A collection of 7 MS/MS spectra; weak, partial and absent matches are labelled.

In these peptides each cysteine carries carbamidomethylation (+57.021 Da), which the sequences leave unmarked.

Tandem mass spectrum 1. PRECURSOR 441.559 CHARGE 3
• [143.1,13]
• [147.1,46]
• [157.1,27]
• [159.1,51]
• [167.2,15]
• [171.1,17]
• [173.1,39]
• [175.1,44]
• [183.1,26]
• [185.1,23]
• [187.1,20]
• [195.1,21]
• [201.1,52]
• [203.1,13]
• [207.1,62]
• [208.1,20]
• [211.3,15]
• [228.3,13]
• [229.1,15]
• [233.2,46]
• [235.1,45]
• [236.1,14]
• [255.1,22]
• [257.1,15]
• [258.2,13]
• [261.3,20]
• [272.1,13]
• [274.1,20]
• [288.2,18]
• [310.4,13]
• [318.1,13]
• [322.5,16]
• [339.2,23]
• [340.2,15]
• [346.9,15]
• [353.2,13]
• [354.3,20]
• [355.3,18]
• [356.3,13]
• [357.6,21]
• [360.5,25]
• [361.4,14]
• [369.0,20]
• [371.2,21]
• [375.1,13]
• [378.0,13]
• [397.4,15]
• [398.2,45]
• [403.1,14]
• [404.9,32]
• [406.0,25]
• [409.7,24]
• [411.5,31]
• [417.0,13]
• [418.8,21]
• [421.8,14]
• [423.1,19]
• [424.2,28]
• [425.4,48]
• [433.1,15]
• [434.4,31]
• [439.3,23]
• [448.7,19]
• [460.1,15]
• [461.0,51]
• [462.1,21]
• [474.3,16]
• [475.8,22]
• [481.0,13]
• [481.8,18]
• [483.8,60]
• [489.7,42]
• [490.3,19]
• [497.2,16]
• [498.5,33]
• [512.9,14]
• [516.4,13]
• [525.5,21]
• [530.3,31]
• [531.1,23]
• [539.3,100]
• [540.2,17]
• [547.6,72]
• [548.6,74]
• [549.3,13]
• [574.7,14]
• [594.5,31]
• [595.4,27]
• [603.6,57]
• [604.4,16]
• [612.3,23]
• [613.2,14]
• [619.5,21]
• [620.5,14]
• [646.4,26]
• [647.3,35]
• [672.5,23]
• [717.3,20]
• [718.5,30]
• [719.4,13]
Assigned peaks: 288.2 [y2], 461.0 [y9++], 539.3 [y10++], 403.1 [b4], 490.3 [b5], 439.3 [b9++], 489.7 [b10++], 147.1 [a2], 175.1 [y1 or b2]
Candidate sequences: {"SSAR[Deamidated]STQGTTGIR": "70%", "SSARSTQ[Deamidated]GTTGIR": "20%"}
The peaks do not settle the modification site.
Protein: SH2 domain-containing protein 1A (SH2D1A, O60880); Residues: 106-118; Measured neutral mass: 1321.655 Da

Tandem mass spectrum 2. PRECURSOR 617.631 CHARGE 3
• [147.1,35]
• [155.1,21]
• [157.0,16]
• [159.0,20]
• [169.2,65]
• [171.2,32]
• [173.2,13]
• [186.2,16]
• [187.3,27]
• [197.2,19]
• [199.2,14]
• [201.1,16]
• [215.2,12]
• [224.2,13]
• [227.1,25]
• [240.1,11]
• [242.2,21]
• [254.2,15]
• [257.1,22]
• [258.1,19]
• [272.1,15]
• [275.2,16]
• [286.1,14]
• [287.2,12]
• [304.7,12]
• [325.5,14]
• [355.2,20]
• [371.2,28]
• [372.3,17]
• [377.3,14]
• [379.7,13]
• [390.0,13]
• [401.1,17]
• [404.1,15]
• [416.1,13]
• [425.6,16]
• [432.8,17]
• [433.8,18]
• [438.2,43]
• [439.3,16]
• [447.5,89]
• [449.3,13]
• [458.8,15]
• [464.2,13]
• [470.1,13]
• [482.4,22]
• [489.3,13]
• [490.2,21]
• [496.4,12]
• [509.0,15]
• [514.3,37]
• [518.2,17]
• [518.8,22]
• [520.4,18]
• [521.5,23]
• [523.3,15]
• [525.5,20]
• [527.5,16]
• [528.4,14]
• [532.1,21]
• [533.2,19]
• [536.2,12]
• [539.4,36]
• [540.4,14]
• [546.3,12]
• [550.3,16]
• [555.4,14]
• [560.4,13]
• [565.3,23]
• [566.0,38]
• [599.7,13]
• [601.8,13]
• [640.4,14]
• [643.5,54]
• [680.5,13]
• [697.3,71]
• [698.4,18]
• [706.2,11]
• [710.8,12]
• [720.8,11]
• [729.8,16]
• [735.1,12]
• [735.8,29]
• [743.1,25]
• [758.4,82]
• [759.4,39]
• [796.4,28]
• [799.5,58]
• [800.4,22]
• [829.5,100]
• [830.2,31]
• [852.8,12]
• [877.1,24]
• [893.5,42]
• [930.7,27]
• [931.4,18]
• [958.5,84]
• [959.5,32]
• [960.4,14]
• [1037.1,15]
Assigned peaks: 147.1 [y1], 275.2 [y2], 438.2 [y3], 539.4 [y4], 640.4 [y5], 697.3 [y6], 796.4 [y7], 893.5 [y8], 447.5 [y8++], 514.3 [b4], 643.5 [b5], 758.4 [b6], 379.7 [b6++], 829.5 [b7], 958.5 [b8], 439.3 [y3 M+1], 540.4 [y4 M+1], 698.4 [y6 M+1], 759.4 [b6 M+1], 959.5 [b8 M+1]
Candidate sequences: {"LREDEN[Deamidated]AEPVGTTYQK": "90%"}
Calculated mass: 1849.8694 Da; Intensity explained: 37%; Bonds covered: 12 of 15; Protein: Drebrin (DBN1, Q16643); Residues: 150-165; Measured neutral mass: 1849.871 Da

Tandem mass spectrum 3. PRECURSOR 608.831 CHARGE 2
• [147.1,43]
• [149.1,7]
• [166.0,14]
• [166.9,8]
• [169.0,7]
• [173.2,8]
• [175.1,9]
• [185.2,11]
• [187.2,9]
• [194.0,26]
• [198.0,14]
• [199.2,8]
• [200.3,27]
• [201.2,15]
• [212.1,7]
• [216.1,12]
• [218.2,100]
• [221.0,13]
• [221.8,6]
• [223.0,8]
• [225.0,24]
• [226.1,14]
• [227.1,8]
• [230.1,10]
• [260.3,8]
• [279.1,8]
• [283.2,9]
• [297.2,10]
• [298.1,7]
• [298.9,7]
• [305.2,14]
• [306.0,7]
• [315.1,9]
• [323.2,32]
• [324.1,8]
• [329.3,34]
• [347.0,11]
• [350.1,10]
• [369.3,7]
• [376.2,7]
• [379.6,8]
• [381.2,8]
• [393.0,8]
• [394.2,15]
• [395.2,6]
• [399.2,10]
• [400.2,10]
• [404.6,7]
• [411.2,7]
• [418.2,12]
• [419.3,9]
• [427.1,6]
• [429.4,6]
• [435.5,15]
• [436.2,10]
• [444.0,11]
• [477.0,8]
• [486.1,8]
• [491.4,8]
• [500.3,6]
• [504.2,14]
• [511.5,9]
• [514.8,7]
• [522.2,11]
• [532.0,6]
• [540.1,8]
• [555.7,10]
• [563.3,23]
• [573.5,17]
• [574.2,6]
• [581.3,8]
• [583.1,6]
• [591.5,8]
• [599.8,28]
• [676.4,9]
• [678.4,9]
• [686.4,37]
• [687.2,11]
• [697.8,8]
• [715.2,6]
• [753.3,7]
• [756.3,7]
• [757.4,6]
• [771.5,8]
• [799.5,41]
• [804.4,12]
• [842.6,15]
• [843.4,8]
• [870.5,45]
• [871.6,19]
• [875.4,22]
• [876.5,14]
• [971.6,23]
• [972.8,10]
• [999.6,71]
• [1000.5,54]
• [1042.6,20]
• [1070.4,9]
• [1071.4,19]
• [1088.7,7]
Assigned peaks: 147.1 [y1], 218.2 [y2], 418.2 [y4], 323.2 [y6++], 315.1 [b3], 686.4 [b6], 799.5 [b7], 870.5 [b8], 999.6 [b9], 329.3 [y3-H2O], 297.2 [b3-H2O], 771.5 [a7], 599.8 [parent-H2O++], 871.6 [b8 M+1], 1000.5 [b9 M+1]
Candidate sequences: {"ASREEILAQ[Deamidated]AK": "99%"}
Calculated mass: 1215.6459 Da; Intensity explained: 38%; Bonds covered: 7 of 10; Protein: Myosin-9 (MYH9, P35579); Residues: 1659-1669; Measured neutral mass: 1215.647 Da

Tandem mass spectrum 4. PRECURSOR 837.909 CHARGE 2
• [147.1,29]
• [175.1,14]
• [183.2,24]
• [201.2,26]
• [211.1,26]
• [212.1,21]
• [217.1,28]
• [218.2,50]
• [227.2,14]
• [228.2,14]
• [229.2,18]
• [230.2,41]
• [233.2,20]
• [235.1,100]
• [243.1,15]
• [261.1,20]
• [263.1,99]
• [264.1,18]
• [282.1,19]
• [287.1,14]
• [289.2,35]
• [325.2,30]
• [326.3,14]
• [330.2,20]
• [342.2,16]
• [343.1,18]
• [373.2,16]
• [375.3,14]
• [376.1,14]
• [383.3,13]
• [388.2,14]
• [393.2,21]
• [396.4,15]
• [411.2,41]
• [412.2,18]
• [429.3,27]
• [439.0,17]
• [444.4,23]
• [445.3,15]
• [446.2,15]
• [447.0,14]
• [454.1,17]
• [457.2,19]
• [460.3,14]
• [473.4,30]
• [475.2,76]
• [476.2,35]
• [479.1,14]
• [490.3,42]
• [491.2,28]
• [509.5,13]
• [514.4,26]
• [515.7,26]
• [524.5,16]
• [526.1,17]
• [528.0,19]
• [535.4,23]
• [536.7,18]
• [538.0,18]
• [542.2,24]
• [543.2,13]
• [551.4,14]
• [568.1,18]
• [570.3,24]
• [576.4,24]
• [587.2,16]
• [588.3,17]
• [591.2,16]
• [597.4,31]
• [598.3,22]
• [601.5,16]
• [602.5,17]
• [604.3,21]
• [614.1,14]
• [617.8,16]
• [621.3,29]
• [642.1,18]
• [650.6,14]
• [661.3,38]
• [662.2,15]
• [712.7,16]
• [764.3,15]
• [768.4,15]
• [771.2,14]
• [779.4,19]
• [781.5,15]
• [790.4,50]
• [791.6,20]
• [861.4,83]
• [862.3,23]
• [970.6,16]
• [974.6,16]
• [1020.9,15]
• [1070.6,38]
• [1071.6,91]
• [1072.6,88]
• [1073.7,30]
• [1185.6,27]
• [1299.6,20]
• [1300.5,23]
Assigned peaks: 147.1 [y1], 218.2 [y2], 289.2 [y3], 475.2 [y4], 661.3 [y6], 790.4 [y7], 861.4 [y8], 974.6 [y9], 1071.6 [y10], 1185.6 [y11], 1299.6 [y12], 263.1 [b2], 376.1 [b3], 490.3 [b4], 604.3 [b5], 587.2 [b5-NH3], 235.1 [a2], 662.2 [y6 M+1], 862.3 [y8 M+1]
Candidate sequences: {"N[Deamidated]FINNPLAQ[Deamidated]ADWAAK": "95%"}
Calculated mass: 1673.8049 Da; Intensity explained: 34%; Bonds covered: 12 of 14; Protein: Myosin-9 (MYH9, P35579); Residues: 15-29; Measured neutral mass: 1673.803 Da

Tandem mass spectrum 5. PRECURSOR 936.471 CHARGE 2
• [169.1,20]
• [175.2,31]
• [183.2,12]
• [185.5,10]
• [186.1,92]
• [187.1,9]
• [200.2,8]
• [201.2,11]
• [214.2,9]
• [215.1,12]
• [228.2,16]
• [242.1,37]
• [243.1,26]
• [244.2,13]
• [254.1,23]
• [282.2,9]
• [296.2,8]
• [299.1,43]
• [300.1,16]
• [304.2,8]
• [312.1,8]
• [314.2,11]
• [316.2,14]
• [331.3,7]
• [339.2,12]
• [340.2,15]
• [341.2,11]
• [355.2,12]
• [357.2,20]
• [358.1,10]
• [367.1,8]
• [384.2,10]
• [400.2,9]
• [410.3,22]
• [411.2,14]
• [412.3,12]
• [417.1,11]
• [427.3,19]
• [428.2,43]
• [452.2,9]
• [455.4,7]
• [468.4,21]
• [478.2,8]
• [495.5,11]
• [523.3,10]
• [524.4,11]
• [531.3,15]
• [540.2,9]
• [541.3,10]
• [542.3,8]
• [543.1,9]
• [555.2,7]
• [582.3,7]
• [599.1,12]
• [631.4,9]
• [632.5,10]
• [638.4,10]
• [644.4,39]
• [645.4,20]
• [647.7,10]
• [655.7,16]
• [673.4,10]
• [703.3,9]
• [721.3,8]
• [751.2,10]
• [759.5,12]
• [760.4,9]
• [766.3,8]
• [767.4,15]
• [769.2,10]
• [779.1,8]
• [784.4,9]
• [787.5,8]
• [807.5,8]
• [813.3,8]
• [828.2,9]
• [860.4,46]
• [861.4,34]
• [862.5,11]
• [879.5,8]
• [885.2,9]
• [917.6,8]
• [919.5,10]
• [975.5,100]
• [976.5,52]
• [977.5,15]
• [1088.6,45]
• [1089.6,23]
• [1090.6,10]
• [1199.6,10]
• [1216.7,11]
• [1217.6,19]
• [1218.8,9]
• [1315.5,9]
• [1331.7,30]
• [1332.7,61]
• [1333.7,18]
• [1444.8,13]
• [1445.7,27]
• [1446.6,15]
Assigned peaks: 175.2 [y1], 304.2 [y2], 531.3 [y4], 644.4 [y5], 759.5 [y6], 860.4 [y7], 975.5 [y8], 1088.6 [y9], 1217.6 [y10], 1332.7 [y11], 1445.7 [y12], 787.5 [y13++], 186.1 [b2], 299.1 [b3], 427.3 [b4], 540.2 [b5], 784.4 [b7], 400.2 [y3-NH3], 1199.6 [y10-H2O], 169.1 [b2-NH3], 282.2 [b3-NH3], 410.3 [b4-NH3], 523.3 [b5-NH3], 638.4 [b6-NH3], 766.3 [b7-H2O], 767.4 [b7-NH3], 879.5 [b8-H2O], 645.4 [y5 M+1], 976.5 [y8 M+1], 1089.6 [y9 M+1], 1218.8 [y10 M+1], 1333.7 [y11 M+1], 1446.6 [y12 M+1]
Candidate sequences: {"ANLQIDQ[Deamidated]IN[Deamidated]TDLNLER": "85%", "ANLQ[Deamidated]IDQIN[Deamidated]TDLNLER": "10%"}
The peaks do not settle the modification site.
Calculated mass: 1870.9272 Da; Intensity explained: 50%; Bonds covered: 13 of 15; Protein: Myosin-9 (MYH9, P35579); Residues: 1755-1770; Measured neutral mass: 1870.927 Da

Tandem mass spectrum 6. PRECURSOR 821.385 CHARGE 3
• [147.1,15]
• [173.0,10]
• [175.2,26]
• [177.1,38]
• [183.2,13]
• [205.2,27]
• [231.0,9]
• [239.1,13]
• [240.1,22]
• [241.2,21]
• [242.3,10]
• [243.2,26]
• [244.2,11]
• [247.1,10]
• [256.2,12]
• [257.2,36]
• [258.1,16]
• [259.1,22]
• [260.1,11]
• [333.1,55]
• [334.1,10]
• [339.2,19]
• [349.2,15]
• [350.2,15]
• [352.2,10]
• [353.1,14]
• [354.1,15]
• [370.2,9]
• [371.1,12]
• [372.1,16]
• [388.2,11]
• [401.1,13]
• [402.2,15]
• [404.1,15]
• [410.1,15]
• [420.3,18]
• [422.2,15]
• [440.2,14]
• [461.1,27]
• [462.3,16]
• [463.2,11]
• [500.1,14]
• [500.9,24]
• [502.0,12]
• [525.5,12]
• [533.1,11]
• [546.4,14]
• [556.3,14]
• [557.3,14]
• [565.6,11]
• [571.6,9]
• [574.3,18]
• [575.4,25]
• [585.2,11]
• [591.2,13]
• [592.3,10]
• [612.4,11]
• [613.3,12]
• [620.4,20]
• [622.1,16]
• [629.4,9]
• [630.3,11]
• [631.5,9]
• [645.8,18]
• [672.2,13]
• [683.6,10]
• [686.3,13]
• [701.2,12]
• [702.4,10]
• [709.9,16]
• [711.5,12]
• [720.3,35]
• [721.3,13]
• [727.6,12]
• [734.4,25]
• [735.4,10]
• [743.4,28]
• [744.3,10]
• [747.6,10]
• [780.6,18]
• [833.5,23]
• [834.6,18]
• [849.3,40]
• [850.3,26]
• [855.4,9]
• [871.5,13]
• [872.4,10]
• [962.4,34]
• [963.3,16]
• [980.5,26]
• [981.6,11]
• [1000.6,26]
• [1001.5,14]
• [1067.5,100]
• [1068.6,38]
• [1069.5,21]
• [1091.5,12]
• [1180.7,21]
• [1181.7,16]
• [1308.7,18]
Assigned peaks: 175.2 [y1], 333.1 [y3], 591.2 [y5], 720.3 [y6], 849.3 [y7], 962.4 [y8], 1091.5 [y9], 546.4 [y9++], 388.2 [b3], 630.3 [b5], 743.4 [b6], 871.5 [b7], 500.9 [b8++], 557.3 [b9++], 686.3 [b11++], 574.3 [y5-NH3], 370.2 [b3-H2O], 721.3 [y6 M+1], 744.3 [b6 M+1], 850.3 [y7 M+1], 963.3 [y8 M+1]
Candidate sequences: {"KMQQNIQELEEQ[Deamidated]LEEEESAR": "80%", "KMQQNIQ[Deamidated]ELEEQLEEEESAR": "5%"}
The peaks do not settle the modification site.
Protein: Myosin-9 (MYH9, P35579); Residues: 940-959; Measured neutral mass: 2461.133 Da

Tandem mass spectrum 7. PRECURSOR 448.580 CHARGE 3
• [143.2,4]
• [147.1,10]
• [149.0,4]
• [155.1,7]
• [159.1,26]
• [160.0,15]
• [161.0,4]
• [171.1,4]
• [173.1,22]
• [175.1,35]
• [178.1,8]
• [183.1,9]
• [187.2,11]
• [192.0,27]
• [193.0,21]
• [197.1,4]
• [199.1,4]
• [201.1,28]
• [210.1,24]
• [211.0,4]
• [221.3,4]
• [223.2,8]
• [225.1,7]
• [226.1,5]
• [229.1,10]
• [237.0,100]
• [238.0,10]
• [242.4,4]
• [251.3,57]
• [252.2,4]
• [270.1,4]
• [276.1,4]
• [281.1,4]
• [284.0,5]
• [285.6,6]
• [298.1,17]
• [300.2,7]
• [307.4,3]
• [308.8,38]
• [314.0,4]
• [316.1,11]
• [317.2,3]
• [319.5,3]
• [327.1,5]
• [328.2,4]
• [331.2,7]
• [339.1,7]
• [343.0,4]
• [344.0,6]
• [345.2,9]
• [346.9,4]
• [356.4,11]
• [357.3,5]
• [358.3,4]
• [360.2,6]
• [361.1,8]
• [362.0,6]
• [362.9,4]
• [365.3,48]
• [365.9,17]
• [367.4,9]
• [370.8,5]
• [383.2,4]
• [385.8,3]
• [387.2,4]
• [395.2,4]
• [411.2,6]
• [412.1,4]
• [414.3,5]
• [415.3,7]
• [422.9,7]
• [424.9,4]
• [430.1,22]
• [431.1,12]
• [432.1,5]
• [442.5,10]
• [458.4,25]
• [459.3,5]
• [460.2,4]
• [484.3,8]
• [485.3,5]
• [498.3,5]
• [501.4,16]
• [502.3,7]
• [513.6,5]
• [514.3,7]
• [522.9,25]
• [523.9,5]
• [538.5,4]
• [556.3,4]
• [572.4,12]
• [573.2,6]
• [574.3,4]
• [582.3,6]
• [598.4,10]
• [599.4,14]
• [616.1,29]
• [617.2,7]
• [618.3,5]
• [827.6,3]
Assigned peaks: 175.1 [y1], 331.2 [y2], 501.4 [y4], 251.3 [y4++], 365.3 [y6++], 458.4 [y8++], 522.9 [y9++], 572.4 [y10++], 201.1 [b2], 300.2 [b3], 598.4 [y5-H2O], 183.1 [b2-H2O], 173.1 [a2], 616.1 [y11++ or y5], 502.3 [y4 M+1]
Candidate sequences: {"LSVEADIN[Deamidated]GLRR": "90%"}
Calculated mass: 1342.7205 Da; Intensity explained: 31%; Bonds covered: 7 of 11; Protein: Keratin, type I cytoskeletal 17 (KRT17, Q04695); Residues: 181-192; Measured neutral mass: 1342.718 Da

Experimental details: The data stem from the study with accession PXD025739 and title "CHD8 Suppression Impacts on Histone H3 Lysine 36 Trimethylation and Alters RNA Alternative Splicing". Biological source: Homo sapiens. Recorded for this sample: strain: iPSC-derived neural progenitor line GM8330-8; material: nuclear fraction; treatment: CHD8 immunoprecipitation (antibody NB100-60418, C-terminal); extract: co-immunoprecipitate, in-gel trypsin digest. Proteolytic enzyme: trypsin. Recorded with HCD fragmentation (instrument: Orbitrap Fusion). Low-resolution MS/MS; allow 0.5 m/z on fragment masses.